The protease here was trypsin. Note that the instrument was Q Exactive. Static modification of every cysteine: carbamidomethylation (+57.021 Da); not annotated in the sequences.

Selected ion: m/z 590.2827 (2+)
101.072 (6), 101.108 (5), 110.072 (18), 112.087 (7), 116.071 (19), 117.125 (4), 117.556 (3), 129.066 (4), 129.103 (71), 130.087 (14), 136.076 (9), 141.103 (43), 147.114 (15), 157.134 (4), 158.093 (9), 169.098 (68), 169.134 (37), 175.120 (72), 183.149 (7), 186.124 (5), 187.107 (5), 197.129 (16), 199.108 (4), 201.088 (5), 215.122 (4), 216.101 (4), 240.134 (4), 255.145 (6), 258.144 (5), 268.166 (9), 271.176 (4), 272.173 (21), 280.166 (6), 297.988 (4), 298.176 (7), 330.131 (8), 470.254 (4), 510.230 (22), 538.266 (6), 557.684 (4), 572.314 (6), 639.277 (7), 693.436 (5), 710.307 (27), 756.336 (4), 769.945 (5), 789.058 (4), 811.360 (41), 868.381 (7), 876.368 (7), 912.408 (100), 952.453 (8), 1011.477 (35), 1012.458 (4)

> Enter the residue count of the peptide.
Residue count: 11.

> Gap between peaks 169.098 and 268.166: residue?
The residue mass of valine (V) is 99.068, which matches the gap of 99.068.

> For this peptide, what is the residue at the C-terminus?
That is arginine (R).

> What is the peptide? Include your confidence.
- APVTTAEYGDR, probability 99%

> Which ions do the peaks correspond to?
{"y8": 912.408, "y1": 175.120, "b2": 169.098, "a2": 141.103, "y7": 811.360, "int(PV-28)": 169.134, "y9": 1011.477, "y6": 710.307, "y4": 510.230, "int(PV)": 197.129, "y1-17": 158.093, "imm Y": 136.076, "b3": 268.166, "imm R-17": 112.087, "y5": 639.277, "int(PVT)": 298.176, "int(PVT-18)": 280.166, "int(AE)": 201.088, "b5": 470.254}

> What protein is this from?
Glycogen [starch] synthase (gsy-1, O93869), residues 38 to 48.

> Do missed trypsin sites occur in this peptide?
Zero missed sites.